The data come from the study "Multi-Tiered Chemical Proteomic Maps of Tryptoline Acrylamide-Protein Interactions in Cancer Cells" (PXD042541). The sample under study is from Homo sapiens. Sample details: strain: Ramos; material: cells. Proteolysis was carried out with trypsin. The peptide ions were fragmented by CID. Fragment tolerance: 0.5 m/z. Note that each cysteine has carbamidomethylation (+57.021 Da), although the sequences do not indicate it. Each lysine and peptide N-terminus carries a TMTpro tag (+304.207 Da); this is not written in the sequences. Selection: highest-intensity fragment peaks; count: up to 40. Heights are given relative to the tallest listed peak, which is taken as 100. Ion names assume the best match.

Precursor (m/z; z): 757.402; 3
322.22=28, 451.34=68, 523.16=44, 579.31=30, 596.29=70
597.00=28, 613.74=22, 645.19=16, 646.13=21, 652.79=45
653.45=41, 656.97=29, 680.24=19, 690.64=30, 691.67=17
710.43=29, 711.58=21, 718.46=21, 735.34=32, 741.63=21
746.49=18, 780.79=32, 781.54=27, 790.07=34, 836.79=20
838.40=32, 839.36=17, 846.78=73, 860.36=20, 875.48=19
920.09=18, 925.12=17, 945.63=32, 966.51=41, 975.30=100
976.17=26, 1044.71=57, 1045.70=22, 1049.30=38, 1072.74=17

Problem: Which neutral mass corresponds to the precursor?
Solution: From (m/z − 1.00728) × 3 we get 2269.184 Da.

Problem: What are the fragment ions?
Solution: 322.22 -> y2; 451.34 -> y3; 579.31 -> y4; 710.43 -> y5; 838.40 -> y6; 966.51 -> y7; 613.74 -> y9 2+; 735.34 -> b4; 945.63 -> b6; 1044.71 -> b7; 596.29 -> b8 2+; 652.79 -> b9 2+; 780.79 -> b11 2+; 846.78 -> b12 2+; 975.30 -> b14 2+; 839.36 -> y6 isotope; 1045.70 -> b7 isotope

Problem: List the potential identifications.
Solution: DVSEPIVFLQQMQEFR
Estimated confidence: almost certain

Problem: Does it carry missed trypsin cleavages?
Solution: No, none.

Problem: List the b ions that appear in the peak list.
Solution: b4, b6, b7, b8, b9, b11, b12 and b14.

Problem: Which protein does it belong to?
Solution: E3 ubiquitin-protein ligase TRIM13 (TRIM13, O60858), residues 241 to 256.

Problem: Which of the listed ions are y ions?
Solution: y2, y3, y4, y5, y6, y7 and y9.